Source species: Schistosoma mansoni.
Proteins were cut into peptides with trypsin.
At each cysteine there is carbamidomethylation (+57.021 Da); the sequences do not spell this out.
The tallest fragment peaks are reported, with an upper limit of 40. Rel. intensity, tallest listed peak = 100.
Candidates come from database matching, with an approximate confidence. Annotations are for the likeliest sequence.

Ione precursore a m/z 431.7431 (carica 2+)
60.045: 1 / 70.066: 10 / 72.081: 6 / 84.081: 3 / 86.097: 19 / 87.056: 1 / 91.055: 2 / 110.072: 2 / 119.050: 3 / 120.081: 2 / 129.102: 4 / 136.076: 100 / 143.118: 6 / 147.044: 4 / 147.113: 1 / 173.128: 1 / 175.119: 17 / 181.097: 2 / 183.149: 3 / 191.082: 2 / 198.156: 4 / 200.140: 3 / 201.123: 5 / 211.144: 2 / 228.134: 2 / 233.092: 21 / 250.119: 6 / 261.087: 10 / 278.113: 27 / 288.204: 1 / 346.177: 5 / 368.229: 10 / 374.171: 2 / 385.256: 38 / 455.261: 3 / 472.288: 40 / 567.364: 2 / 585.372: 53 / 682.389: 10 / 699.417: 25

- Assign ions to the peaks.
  {"175.119": "y1", "288.204": "y2", "385.256": "y3", "472.288": "y4", "585.372": "y5", "699.417": "y6", "278.113": "b2", "368.229": "y3-17", "455.261": "y4-17", "228.134": "y4-17(2+)", "567.364": "y5-18", "682.389": "y6-17", "261.087": "b2-17", "374.171": "b3-17", "250.119": "a2", "173.128": "int(LS-28)", "183.149": "int(PI-28)", "201.123": "int(LS)", "211.144": "int(PI)", "60.045": "S immonium", "70.066": "P immonium", "86.097": "L/I immonium", "87.056": "N immonium", "136.076": "Y immonium"}

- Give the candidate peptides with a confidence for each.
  {"YNLSPIR": "confident"}